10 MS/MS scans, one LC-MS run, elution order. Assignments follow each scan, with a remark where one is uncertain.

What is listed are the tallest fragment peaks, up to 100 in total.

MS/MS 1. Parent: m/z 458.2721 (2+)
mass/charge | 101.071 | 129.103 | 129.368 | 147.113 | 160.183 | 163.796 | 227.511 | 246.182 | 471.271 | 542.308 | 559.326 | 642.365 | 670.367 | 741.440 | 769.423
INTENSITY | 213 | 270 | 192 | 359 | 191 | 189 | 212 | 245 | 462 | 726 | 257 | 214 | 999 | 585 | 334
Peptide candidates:
1. RVGSAAQVK	almost certain, 99%
Modifications: none
Calculated mass: 914.5298 Da
Error: -0.1 ppm
Cleavages seen: 4 of 8
Measured neutral mass: 914.530 Da
Explained peaks:
670.367 → b7
542.308 → b6
741.440 → a8
471.271 → b5
147.113 → y1
769.423 → b8
129.103 → y1-H2O
246.182 → y2
642.365 → y7-H2O
101.071 → imm(Q)

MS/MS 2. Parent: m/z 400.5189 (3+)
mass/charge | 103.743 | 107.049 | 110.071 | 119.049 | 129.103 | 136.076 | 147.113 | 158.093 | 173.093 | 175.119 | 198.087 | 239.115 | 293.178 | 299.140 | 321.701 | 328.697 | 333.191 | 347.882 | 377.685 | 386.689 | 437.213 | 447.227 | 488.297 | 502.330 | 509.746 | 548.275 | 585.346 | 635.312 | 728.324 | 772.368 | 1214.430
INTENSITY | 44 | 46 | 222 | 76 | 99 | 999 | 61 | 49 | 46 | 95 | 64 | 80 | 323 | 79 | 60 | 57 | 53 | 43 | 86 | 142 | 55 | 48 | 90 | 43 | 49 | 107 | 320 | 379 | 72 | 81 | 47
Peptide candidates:
1. YYTHSTNTGR	almost certain, 99%
Modifications: none
Calculated mass: 1198.5367 Da
Error: -1.5 ppm
Cleavages seen: 7 of 9
Measured neutral mass: 1198.535 Da
Explained peaks:
136.076 → imm(Y)
635.312 → y6
110.071 → imm(H)
386.689 → y7++
548.275 → y5
175.119 → y1
377.685 → y7-H2O++
772.368 → y7
239.115 → internal TH
299.140 → a2
437.213 → y8++
333.191 → y3
158.093 → y1-NH3
509.746 → y9-H2O++
447.227 → y4

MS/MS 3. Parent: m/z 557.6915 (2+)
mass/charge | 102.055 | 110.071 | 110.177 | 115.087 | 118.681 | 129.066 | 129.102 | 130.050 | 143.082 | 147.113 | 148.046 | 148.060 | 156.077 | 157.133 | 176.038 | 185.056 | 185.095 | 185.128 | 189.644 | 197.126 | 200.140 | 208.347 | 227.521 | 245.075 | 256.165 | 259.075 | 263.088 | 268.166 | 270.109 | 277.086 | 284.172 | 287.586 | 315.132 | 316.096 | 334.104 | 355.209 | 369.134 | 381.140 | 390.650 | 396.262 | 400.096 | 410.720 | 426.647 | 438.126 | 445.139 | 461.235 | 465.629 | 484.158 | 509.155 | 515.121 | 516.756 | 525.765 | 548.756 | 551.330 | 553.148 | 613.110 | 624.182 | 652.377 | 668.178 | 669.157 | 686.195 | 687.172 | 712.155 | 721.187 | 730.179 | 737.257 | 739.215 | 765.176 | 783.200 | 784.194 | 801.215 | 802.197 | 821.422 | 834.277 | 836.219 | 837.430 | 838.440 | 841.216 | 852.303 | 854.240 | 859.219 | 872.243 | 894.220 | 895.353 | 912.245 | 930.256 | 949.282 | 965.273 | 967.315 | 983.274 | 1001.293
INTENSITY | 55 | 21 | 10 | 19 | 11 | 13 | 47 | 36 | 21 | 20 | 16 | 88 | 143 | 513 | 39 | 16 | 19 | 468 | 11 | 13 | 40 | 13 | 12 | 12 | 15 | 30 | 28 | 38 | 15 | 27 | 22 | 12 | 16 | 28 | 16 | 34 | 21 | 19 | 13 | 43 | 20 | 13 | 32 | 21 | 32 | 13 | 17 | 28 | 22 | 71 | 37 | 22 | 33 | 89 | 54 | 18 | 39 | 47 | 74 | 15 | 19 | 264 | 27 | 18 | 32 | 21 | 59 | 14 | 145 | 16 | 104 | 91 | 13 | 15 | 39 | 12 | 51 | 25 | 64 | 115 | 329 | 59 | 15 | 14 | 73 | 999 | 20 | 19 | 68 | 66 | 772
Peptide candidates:
1. IAAGDGDDDDE plus a sodium ion in place of a proton (+21.982 Da), site not determined	highly likely, 90%
Measured neutral mass: 1113.368 Da
Explained peaks:
930.256 → y9
1001.293 → y10
157.133 → a2
185.128 → b2
859.219 → y8
687.172 → y6
802.197 → y7
148.060 → y1
912.245 → y9-H2O
515.121 → y4
967.315 → b10
983.274 → y10-H2O
852.303 → b9
102.055 → imm(E)
130.050 → y1-H2O
263.088 → y2
841.216 → y8-H2O
143.082 → internal AA
400.096 → y3
115.087 → internal AA-CO
784.194 → y7-H2O
315.132 → internal AAGD
256.165 → b3
669.157 → y6-H2O
129.066 → internal AG
245.075 → y2-H2O

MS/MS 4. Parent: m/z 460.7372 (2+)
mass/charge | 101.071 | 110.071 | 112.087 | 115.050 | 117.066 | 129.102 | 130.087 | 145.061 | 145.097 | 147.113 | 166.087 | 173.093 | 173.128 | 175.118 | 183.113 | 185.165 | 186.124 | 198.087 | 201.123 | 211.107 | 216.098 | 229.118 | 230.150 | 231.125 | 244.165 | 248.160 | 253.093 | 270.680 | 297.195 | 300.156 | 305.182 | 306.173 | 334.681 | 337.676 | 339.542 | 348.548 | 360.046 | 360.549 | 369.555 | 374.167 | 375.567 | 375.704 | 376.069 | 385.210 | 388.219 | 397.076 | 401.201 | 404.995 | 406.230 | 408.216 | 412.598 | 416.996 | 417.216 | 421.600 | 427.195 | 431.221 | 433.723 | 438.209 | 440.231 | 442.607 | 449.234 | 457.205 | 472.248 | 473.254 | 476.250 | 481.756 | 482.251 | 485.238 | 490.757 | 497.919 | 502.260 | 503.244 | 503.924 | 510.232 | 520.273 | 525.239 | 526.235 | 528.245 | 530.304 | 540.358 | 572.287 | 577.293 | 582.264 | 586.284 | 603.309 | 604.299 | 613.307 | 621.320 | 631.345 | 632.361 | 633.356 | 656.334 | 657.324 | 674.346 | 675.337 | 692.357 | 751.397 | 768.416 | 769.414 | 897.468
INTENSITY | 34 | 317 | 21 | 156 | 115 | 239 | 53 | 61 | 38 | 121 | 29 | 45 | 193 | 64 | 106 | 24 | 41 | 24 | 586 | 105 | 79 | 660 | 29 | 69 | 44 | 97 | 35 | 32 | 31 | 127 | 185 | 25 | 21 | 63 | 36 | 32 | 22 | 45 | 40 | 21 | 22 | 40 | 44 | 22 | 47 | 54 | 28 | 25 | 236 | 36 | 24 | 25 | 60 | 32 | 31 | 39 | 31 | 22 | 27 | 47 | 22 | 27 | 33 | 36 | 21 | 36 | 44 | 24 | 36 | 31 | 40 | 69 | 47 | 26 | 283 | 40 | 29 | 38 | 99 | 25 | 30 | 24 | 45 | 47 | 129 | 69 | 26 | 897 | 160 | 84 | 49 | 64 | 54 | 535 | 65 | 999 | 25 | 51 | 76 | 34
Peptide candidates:
1. [+27.9949]-SIATNTGTK	highly likely, 85%
Modifications: formylation on the N-terminus
Calculated mass: 919.4611 Da
Error: -1.3 ppm
Cleavages seen: 7 of 8
Measured neutral mass: 919.460 Da
Explained peaks:
692.357 → y7
621.320 → y6
229.118 → b2
201.123 → a2
674.346 → y7-H2O
520.273 → y5
129.102 → y1-H2O
406.230 → y4
305.182 → y3
603.309 → y6-H2O
300.156 → b3
147.113 → y1
211.107 → b2-H2O
248.160 → y2
216.098 → internal TN
604.299 → y6-NH3
503.244 → y5-NH3
675.337 → y7-NH3
337.676 → y7-H2O++
130.087 → y1-NH3
388.219 → y4-H2O
173.093 → internal AT
502.260 → y5-H2O
145.097 → internal AT-CO
230.150 → y2-H2O
401.201 → b4
198.087 → internal TN-H2O
374.167 → internal TNTG

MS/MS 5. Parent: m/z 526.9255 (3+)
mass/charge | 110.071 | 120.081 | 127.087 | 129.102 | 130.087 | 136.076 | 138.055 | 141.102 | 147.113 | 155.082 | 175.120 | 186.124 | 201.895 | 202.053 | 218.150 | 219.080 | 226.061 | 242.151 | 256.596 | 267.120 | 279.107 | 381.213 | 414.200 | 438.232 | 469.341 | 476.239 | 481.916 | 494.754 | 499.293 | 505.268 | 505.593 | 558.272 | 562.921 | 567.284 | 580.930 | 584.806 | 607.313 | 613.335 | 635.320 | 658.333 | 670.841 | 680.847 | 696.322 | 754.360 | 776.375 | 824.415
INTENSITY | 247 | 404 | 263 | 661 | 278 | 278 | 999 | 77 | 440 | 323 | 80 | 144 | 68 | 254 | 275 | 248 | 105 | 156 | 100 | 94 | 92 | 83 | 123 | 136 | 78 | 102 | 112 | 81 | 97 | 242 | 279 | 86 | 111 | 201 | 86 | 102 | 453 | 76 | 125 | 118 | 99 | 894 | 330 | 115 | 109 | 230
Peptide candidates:
1. AM[+15.9949]FGFK[+57.0215]KEEGYAK	more likely than not, 75%
Measured neutral mass: 1577.755 Da
Explained peaks:
680.847 → y11++
129.102 → y1-H2O
607.313 → y10++
147.113 → y1
120.081 → imm(F)
696.322 → y6
155.082 → b2-CH4SO
505.593 → precursor-CH4SO+++
130.087 → y1-NH3
136.076 → imm(Y)
218.150 → y2
219.080 → b2
505.268 → y8++
824.415 → y7
567.284 → y5
438.232 → y4
754.360 → y12++
381.213 → y3

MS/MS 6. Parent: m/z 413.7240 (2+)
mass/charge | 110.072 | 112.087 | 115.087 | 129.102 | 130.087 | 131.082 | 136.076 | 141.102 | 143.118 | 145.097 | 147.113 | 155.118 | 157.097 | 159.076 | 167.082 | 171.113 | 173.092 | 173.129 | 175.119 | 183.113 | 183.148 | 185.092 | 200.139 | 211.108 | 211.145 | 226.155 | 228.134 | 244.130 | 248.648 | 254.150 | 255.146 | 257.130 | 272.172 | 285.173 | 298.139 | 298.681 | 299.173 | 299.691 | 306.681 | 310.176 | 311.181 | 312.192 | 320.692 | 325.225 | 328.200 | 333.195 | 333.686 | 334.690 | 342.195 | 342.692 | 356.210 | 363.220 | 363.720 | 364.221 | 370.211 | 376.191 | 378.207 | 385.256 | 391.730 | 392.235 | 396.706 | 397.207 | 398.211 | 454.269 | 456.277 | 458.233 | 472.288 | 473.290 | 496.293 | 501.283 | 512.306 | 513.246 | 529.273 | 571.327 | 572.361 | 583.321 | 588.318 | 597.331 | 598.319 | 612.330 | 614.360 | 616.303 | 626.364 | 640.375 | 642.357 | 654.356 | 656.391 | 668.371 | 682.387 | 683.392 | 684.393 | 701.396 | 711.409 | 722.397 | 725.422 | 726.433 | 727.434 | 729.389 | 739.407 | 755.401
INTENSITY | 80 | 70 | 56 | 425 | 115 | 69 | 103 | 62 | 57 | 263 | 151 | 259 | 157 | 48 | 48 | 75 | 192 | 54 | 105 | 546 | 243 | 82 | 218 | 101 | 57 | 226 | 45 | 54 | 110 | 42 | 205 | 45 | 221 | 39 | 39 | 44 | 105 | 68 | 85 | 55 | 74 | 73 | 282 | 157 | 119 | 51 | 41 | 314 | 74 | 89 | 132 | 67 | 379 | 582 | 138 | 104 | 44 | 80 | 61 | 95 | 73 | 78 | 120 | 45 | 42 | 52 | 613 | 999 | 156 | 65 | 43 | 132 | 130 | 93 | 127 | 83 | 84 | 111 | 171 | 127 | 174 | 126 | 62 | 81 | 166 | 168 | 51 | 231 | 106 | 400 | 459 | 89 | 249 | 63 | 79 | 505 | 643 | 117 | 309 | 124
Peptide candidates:
1. TAASPIE[-18.0106]R	less likely, 30%
Measured neutral mass: 825.433 Da
Explained peaks:
145.097 → a2
173.092 → b2
654.356 → y6
496.293 → y4
248.648 → y4++
175.119 → y1
583.321 → y5
112.087 → imm(R-NH3)
244.130 → b3

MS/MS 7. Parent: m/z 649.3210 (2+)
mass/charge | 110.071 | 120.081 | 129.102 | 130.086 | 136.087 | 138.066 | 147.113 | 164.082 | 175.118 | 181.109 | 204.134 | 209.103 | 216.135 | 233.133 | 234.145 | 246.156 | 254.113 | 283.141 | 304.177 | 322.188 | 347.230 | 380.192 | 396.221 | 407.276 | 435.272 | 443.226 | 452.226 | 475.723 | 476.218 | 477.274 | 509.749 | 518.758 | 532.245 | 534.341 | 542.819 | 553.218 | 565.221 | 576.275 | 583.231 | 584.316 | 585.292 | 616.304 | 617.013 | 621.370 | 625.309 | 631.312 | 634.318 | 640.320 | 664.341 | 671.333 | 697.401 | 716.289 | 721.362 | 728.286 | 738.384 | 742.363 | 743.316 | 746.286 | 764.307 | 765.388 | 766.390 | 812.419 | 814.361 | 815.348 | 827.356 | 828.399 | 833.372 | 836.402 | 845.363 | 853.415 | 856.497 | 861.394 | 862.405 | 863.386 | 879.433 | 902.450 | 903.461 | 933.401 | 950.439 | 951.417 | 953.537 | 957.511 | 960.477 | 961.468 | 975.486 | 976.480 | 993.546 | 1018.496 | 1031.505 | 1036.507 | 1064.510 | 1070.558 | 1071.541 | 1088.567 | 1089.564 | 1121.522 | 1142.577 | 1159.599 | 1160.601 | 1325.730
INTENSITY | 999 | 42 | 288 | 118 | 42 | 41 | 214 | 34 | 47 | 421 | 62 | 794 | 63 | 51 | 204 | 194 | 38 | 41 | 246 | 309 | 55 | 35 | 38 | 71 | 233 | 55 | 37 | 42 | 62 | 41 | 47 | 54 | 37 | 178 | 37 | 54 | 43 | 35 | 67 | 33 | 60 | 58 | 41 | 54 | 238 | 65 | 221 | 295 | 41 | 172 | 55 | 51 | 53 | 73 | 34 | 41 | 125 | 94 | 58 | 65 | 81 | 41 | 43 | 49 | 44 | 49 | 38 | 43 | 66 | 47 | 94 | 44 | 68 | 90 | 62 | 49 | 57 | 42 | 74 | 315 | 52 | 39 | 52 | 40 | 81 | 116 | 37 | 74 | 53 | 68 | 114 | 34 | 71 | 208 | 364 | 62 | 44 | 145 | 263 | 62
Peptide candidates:
1. HALIVYDDLSK and an aluminium ion in place of three protons (+23.958 Da), position not fixed by the fragments	highly likely, 90%
Measured neutral mass: 1296.627 Da
Explained peaks:
110.071 → imm(H)
209.103 → b2
181.109 → a2
951.417 → b8
322.188 → b3
640.320 → precursor-H2O++
129.102 → y1-H2O
1160.601 → y10
304.177 → b3-H2O
435.272 → b4
147.113 → y1
234.145 → y2
534.341 → b5
130.086 → y1-NH3
1064.510 → b9
746.286 → y6-H2O
863.386 → y7
1071.541 → y9-H2O
407.276 → a4
1036.507 → a9
583.231 → y5-H2O
845.363 → y7-H2O
216.135 → y2-H2O
476.218 → b8++
764.307 → y6
347.230 → y3
697.401 → b6
1142.577 → y10-H2O
836.402 → b7
933.401 → b8-H2O
576.275 → b10++

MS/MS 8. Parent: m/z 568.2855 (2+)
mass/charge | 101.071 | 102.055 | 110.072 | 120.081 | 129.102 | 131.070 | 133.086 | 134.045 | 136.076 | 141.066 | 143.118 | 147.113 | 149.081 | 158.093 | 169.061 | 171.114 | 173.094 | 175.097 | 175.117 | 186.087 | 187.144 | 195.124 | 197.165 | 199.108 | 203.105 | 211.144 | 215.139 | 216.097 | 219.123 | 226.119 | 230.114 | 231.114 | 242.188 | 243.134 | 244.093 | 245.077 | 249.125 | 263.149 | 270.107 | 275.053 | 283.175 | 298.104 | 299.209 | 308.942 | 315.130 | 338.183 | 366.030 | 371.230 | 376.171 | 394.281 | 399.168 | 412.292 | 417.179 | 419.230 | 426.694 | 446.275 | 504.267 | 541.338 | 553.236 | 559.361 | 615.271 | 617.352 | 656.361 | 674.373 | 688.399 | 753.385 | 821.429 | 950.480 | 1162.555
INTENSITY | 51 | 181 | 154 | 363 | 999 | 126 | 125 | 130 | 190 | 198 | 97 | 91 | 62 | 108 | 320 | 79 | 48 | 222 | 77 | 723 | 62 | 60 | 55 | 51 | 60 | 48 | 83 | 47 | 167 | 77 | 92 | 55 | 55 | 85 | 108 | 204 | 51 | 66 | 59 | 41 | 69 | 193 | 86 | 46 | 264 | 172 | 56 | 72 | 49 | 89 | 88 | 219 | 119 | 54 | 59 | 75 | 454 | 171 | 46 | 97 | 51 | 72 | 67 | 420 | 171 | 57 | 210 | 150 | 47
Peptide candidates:
1. ANEFGIKLED	almost certain, 99%
Modifications: none
Calculated mass: 1134.5557 Da
Error: +0.7 ppm
Cleavages seen: 7 of 9
Measured neutral mass: 1134.556 Da
Explained peaks:
186.087 → b2
504.267 → y4
674.373 → y6
120.081 → imm(F)
169.061 → b2-NH3
315.130 → b3
412.292 → internal GIKL
245.077 → y2-H2O
298.104 → b3-NH3
102.055 → imm(E)
950.480 → y8
134.045 → y1
158.093 → a2
299.209 → internal GIK
446.275 → internal FGIK
371.230 → internal KLE
617.352 → y5
656.361 → y6-H2O
615.271 → b6-NH3
376.171 → y3

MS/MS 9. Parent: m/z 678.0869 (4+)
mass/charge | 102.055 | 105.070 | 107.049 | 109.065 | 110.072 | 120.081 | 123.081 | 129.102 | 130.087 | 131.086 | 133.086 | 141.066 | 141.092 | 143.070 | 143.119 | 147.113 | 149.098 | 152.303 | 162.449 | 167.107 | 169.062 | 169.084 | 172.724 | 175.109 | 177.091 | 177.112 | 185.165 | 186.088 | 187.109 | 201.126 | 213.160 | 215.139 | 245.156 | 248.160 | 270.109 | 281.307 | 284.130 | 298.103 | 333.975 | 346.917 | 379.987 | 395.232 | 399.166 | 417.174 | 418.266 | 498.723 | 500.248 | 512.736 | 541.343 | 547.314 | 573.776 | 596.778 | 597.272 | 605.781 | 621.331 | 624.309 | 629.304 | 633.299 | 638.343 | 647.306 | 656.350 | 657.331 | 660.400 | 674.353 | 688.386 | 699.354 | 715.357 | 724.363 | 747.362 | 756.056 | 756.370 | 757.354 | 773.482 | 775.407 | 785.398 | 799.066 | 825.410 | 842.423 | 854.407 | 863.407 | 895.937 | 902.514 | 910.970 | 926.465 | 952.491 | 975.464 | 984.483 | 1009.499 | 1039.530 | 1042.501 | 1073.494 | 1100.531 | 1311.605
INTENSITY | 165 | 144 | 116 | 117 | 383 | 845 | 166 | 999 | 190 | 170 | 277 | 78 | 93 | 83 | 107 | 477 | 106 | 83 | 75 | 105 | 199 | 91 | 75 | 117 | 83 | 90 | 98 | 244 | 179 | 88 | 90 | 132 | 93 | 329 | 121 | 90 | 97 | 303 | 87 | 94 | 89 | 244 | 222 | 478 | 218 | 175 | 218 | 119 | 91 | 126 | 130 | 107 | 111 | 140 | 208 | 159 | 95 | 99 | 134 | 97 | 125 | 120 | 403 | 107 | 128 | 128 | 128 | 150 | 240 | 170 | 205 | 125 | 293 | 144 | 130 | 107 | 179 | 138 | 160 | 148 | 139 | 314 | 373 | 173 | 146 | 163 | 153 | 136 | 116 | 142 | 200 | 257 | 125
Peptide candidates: not identified
Measured neutral mass: 2708.318 Da

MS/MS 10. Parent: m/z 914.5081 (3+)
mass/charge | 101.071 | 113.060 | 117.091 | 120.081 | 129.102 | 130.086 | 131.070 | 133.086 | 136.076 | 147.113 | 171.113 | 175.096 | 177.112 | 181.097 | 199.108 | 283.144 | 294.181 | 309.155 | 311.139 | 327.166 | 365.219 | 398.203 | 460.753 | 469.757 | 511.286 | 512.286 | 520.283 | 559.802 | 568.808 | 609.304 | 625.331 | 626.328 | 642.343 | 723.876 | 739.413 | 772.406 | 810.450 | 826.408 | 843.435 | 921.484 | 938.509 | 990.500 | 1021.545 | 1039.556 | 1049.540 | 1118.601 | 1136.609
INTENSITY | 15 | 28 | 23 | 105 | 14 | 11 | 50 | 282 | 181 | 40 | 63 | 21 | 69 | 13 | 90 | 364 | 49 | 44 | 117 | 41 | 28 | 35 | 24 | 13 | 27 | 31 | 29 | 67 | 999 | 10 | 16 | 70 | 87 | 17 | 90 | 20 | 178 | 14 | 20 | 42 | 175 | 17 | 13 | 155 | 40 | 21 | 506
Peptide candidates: no reliable match
Measured neutral mass: 2740.502 Da

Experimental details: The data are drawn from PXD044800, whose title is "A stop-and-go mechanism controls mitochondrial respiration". The sample is from Saccharomyces cerevisiae. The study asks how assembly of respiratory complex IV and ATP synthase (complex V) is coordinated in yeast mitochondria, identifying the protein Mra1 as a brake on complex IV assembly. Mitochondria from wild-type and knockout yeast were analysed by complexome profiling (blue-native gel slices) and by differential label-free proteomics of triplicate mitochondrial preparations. Sample details: material: mitochondria. Enzyme used for proteolysis: trypsin. The instrument in this experiment was Orbitrap Exploris 480.